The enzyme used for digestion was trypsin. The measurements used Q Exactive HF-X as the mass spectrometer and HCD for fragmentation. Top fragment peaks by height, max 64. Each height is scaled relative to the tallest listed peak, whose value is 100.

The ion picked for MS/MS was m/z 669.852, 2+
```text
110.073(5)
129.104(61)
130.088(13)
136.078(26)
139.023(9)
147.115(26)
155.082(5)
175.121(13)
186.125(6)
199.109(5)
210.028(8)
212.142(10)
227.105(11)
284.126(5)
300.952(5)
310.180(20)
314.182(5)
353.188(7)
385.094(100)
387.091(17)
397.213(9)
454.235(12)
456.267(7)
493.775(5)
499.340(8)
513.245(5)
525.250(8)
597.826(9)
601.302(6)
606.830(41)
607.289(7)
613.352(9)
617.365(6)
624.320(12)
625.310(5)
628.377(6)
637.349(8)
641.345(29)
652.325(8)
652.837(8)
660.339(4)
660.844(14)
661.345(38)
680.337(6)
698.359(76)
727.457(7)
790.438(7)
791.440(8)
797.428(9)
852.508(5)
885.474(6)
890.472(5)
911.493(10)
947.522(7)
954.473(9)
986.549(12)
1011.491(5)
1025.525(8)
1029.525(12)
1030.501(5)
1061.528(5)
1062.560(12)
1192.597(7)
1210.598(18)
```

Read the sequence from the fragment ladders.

The precursor m/z of 669.852 at charge 2+ translates to a neutral mass of 1337.689 Da.

y series, C-terminal residue first, counted from water plus a proton (19.018):
y1 147.115: +128.097 = K
y2 310.180: +163.065 = Y
y3 397.213: +87.033 = S
y4 454.235: +57.022 = G
y5 601.302: +147.067 = F
y6 698.359: +97.057 = P
y7 797.428: +99.069 = V
y9 1025.525: +228.097 = a gap that may be D + L/I, or E + V, or M + P, or N + N (this step gives no order)
y11 1210.598: +185.073 = a gap that may be A + N, or G + Q (this step gives no order)
The whole peptide (MH+) lies 128.10 above the last y ion, matching K

The b series goes from the N-terminus, and its starting value is a proton (1.007):
b2 186.125: +185.118 = a gap that may be G + K (this step gives no order)
b3 314.182: +128.057 = Q
b(n) 641.345: +327.163 = unidentified residues
b(n) 885.474: +244.129 = a gap that may be F + P, or L/I + M (this step gives no order)
b(n) 1029.525: +144.051 = a gap that may be G + S (this step gives no order)
b(n) 1192.597: +163.072 = Y
End of the b ladder to MH+ - H2O: 128.09 = K

Given the precursor mass, the b ion at 186.125 and the y ion at 1210.598 break bonds that are 57.02 apart: G

Putting the steps together: KGQ(228.097 Da)VPFGSYK. This is not a full sequence.

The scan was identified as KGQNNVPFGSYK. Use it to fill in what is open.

228.097 = NN (calculated 228.086)
The peptide's calculated mass is 1337.673 Da.

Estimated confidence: 99%
Peak assignments:
129.104	y1-18
130.088	y1-17
136.078	imm Y
147.115	y1
186.125	b2
310.180	y2
314.182	b3
397.213	y3
454.235	y4
525.250	b5-17
601.302	y5
613.352	a6
624.320	b6-17
641.345	b6
660.844	precursor-18^2
661.345	precursor-17^2
698.359	y6
797.428	y7
885.474	b8
1025.525	y9
1029.525	b10
1192.597	b11
1210.598	y11